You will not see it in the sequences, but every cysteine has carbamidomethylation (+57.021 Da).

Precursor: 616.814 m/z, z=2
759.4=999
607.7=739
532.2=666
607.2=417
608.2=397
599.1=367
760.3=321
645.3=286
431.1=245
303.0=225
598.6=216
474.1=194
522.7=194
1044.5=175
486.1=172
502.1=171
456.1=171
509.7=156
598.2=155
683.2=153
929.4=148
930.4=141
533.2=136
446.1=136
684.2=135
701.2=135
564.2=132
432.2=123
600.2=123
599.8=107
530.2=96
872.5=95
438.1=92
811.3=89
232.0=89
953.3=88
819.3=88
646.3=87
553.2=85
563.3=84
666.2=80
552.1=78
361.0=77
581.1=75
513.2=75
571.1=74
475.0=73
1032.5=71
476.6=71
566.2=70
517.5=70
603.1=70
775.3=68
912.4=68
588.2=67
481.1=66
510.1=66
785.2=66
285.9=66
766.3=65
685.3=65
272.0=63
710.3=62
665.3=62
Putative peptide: TSDGINLTQAGR (99%)
Mods: none | Calculated mass: 1231.6157 Da | Cleavages seen: 10 of 11 | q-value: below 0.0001 | Measured neutral mass: 1231.613 Da | Residues whose order the peaks leave open: G11-R12
Peak annotations: 232.0 y2; 303.0 y3; 361.0 b4; 431.1 y4; 446.1 a5; 456.1 b5-H2O; 474.1 b5; 475.0 b5 isotope; 522.7 y10^2; 532.2 y5; 533.2 y5 isotope; 566.2 y11^2; 571.1 b6-NH3; 588.2 b6; 607.7 precursor-H2O^2; 645.3 y6; 646.3 y6 isotope; 683.2 b7-H2O; 701.2 b7; 759.4 y7; 760.3 y7 isotope; 785.2 b8-NH3; 872.5 y8; 929.4 y9; 1044.5 y10

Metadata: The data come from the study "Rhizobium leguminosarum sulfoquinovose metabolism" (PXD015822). Organism of origin: Rhizobium cf. leguminosarum. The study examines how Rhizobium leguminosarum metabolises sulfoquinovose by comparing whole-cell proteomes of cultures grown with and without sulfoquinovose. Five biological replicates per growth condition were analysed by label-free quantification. Recorded for this sample: material: whole cell lysate; treatment: sulfoquinovose. The peptides come from proteins digested with trypsin. Precursors were fragmented using CID; instrument: LTQ Orbitrap Elite. Fragment masses are of low resolution, good to about 0.5 m/z.